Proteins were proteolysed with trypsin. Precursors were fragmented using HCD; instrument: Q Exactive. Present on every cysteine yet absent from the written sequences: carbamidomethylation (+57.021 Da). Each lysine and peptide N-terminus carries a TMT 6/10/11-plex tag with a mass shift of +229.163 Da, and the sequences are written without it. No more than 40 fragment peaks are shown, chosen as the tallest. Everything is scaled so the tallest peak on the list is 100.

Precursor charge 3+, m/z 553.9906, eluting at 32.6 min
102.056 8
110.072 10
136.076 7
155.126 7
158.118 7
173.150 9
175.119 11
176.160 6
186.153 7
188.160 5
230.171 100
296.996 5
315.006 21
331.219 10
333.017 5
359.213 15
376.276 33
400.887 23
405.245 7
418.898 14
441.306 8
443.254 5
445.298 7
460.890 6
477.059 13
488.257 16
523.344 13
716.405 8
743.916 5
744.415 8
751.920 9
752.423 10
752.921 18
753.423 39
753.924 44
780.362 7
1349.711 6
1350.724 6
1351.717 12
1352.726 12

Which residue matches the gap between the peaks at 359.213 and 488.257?
The distance between the peaks is 129.044, which fits the residue mass of glutamate (E), 129.043.

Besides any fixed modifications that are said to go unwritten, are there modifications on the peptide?
No, there is none to report.

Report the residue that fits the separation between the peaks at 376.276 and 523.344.
The distance between the peaks is 147.068, which fits the residue mass of phenylalanine (F), 147.068.

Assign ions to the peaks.
tag ion (230.171) | y1 (376.276) | b2 (488.257) | b1 (359.213) | y2 (523.344) | a1 (331.219) | E immonium (102.056) | Y immonium (136.076) | b4 (780.362)

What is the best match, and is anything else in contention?
EEYEKFK (0.99)